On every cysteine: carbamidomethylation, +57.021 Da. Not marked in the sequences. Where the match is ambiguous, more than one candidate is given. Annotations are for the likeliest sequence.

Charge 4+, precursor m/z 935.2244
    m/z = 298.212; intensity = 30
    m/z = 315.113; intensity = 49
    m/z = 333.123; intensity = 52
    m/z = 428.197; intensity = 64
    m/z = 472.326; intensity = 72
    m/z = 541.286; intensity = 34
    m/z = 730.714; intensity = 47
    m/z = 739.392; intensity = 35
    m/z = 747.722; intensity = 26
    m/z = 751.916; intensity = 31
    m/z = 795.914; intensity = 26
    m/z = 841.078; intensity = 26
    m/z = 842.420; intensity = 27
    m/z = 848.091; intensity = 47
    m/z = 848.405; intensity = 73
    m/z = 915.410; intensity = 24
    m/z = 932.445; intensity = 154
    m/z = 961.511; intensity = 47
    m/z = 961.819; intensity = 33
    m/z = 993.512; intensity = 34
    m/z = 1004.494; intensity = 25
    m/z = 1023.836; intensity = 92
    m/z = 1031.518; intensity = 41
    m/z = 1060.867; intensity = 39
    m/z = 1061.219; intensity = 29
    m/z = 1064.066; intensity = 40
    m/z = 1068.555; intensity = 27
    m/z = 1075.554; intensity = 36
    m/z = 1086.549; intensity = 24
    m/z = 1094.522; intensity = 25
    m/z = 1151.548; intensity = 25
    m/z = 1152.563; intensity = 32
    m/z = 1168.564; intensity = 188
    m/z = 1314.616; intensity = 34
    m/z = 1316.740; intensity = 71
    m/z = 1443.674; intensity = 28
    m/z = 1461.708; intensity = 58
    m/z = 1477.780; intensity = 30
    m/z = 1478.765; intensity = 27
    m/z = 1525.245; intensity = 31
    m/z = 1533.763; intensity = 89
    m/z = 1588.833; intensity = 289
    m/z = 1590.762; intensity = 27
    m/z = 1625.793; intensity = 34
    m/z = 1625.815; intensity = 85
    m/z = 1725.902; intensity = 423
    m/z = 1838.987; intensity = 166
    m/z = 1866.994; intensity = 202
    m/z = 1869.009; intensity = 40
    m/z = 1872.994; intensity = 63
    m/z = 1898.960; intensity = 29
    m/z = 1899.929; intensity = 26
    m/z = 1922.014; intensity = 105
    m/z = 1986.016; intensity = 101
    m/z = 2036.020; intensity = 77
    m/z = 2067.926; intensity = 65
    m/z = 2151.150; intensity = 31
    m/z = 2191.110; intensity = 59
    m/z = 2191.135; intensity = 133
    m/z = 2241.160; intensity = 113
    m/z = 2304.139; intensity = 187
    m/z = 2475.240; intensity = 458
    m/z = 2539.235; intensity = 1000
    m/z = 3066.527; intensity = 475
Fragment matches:
932.45 y(9)
1031.52 y(10)
1168.56 y(11)
1477.78 y(14)
739.39 y(14)²⁺
3066.53 y(28)
1533.76 y(28)²⁺
298.21 b(3)
915.41 y(9)-NH3
1151.55 y(11)-NH3
1525.25 y(28)-NH3²⁺
541.29 b(5)-H2O
315.11 internal ACT-H2O
333.12 internal ACT
Call: IIACTIPSQEQSLKETFADQPLVHVSAGVENNNK
Certainty: weak, 60%

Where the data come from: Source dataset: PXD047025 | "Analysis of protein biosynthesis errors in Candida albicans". Sample origin: Candida albicans. Sample details: strain: T0; genotype: wild type; material: cells; medium: YPD; time: exponential phase (OD 1.0-1.5). Proteins were subjected to digestion with trypsin. Instrument: Q Exactive.